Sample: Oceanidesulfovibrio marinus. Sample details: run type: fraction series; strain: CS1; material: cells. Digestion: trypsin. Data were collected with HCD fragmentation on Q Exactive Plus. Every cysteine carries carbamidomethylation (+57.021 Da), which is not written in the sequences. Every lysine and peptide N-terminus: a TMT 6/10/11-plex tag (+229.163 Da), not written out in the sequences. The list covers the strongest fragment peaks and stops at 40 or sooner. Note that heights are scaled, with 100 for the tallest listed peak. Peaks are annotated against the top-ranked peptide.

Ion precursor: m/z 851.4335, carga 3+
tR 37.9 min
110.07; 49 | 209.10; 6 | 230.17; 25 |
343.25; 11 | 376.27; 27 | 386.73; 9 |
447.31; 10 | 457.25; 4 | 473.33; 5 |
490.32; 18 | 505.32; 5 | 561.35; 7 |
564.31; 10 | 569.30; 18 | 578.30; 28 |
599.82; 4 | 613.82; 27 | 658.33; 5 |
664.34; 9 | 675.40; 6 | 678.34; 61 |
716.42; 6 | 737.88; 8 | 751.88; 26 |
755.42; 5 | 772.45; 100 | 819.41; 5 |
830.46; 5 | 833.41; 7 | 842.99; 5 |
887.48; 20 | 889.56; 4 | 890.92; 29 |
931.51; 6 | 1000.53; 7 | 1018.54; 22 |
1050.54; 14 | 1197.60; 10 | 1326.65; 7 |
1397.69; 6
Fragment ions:
376.27  y1
447.31  y2
561.35  y3
675.40  y4
772.45  y5
386.73  y5^2+
887.48  y6
1050.54  y7
1197.60  y8
1326.65  y9
1397.69  y10
343.25  b1
490.32  b2
716.42  b4
830.46  b5
931.51  b6
1018.54  b7
578.30  b8^2+
613.82  b9^2+
678.34  b10^2+
751.88  b11^2+
833.41  b12^2+
890.92  b13^2+
755.42  y5-NH3
1000.53  b7-H2O
569.30  b8-H2O^2+
209.10  HA internal
110.07  immonium H
230.17  cleaved tag
Likeliest peptide: LFPENTSHAEFYDPNNAK [99%]
PTMs: only the fixed ones
Formula: C110[13C]8H172N26[15N]2O35
Error: +1.5 ppm
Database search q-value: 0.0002
Source protein: 6-phosphofructokinase (DQK91_11620, A0A6P1ZFA1)
Residues: 55-72
Neutral mass: 2551.279 Da